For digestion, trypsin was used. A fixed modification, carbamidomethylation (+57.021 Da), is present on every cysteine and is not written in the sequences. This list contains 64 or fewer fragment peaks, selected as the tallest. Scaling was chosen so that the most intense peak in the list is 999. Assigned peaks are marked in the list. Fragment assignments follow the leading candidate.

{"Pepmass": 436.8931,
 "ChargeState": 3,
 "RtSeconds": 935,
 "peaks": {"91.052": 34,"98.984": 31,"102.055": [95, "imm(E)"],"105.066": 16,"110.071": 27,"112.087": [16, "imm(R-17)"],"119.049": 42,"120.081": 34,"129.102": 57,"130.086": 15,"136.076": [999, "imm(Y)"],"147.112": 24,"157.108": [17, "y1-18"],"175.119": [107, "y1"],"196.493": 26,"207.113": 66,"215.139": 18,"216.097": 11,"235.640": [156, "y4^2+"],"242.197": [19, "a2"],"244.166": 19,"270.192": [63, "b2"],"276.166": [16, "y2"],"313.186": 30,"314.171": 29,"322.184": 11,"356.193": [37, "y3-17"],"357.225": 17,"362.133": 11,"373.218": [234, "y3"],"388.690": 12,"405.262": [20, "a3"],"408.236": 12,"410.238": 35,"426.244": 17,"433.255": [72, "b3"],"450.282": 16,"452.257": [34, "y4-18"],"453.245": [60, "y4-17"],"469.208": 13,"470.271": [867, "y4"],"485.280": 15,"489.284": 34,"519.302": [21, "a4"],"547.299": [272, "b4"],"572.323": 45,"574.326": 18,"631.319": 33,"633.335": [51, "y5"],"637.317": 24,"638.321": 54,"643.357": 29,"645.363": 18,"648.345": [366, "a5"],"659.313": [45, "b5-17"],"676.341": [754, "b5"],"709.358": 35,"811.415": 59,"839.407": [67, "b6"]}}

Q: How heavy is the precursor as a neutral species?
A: It comes to 1307.657 Da, via (m/z − 1.00728) × 3.

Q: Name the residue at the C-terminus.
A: Arginine, i.e. R.

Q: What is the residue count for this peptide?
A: Residues: 10.

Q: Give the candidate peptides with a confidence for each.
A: RIYNEYPPTR 0.99

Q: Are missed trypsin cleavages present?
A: The number of missed sites is 1: after R1.

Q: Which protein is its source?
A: Proteasome subunit alpha type (SMACR_06755, A0A8S8ZT95), residues 99 to 108.

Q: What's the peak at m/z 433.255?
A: The peak at m/z 433.255 is b3: the first 3 residues (RIY), charge 1+.